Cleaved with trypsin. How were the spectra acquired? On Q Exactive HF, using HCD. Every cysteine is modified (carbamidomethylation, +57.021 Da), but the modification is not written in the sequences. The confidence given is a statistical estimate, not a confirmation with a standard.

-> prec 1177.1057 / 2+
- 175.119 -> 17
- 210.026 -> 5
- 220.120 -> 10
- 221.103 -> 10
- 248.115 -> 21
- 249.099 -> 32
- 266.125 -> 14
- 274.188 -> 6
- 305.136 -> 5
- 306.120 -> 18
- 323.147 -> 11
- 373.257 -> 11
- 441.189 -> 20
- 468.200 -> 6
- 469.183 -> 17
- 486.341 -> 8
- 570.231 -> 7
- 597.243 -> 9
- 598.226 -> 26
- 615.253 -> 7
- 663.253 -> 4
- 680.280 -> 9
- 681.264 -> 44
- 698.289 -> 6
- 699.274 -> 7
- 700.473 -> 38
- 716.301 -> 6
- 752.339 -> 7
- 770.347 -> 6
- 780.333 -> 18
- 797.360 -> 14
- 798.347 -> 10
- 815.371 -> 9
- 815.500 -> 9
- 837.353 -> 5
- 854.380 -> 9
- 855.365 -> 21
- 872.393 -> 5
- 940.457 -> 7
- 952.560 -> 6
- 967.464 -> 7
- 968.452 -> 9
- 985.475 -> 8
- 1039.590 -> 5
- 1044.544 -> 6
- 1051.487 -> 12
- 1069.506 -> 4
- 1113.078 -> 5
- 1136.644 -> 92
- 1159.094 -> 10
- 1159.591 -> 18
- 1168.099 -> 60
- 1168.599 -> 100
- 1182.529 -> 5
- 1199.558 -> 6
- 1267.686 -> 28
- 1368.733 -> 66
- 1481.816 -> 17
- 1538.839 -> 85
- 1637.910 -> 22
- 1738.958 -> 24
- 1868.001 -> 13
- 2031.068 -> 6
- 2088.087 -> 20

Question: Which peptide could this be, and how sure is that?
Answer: QHGYETVGITMPSHDTIIVVR - 99%

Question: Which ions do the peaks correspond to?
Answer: 175.119 is y1 | 248.115 is b2-H2O | 249.099 is b2-NH3 | 266.125 is b2 | 274.188 is y2 | 305.136 is b3-H2O | 306.120 is b3-NH3 | 323.147 is b3 | 373.257 is y3 | 468.200 is b4-H2O | 469.183 is b4-NH3 | 486.341 is y4 | 597.243 is b5-H2O | 598.226 is b5-NH3 | 615.253 is b5 | 698.289 is b6-H2O | 699.274 is b6-NH3 | 700.473 is y6 | 716.301 is b6 | 797.360 is b7-H2O | 798.347 is b7-NH3 | 815.371 is b7 | 815.500 is y7 | 854.380 is b8-H2O | 855.365 is b8-NH3 | 872.393 is b8 | 952.560 is y8 | 967.464 is b9-H2O | 968.452 is b9-NH3 | 985.475 is b9 | 1039.590 is y9 | 1044.544 is y19²⁺ | 1069.506 is b10-NH3 | 1113.078 is y20²⁺ | 1136.644 is y10 | 1168.099 is precursor-H2O²⁺ | 1168.599 is precursor-NH3²⁺ | 1199.558 is b11-H2O | 1267.686 is y11 | 1368.733 is y12 | 1481.816 is y13 | 1538.839 is y14 | 1637.910 is y15 | 1738.958 is y16 | 1868.001 is y17 | 2031.068 is y18 | 2088.087 is y19

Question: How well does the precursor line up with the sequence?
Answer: From the calculated m/z, 1177.1021, an error of +3.1 ppm follows.